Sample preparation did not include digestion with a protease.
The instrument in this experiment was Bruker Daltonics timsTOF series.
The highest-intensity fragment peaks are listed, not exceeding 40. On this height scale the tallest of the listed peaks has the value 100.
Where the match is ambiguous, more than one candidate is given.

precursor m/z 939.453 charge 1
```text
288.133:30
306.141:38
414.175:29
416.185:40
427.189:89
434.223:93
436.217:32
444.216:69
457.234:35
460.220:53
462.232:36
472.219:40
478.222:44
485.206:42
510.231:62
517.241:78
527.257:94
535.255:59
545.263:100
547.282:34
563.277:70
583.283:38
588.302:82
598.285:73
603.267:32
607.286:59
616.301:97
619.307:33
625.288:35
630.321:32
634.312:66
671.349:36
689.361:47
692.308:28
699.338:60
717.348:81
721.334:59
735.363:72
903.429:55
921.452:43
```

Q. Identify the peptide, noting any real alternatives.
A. SIGGFTATW, 99%

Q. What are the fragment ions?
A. 288.133 = y2-H2O | 306.141 = y2 | 444.216 = b5-H2O | 460.220 = y4-H2O | 462.232 = b5 | 478.222 = y4 | 545.263 = b6-H2O | 563.277 = b6 | 607.286 = y5-H2O | 616.301 = b7-H2O | 625.288 = y5 | 634.312 = b7 | 717.348 = b8-H2O | 721.334 = y7-H2O | 735.363 = b8 | 921.452 = precursor-H2O

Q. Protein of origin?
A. Phosphatidylserine lipase ABHD16A (ABHD16A, O95870), residues 355 to 363.

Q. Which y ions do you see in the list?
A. y2, y4 and y5.

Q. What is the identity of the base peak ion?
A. The peak at m/z 545.263 is the ion b6-H2O, which here means the first 6 residues (SIGGFT), charge 1+ after loss of water.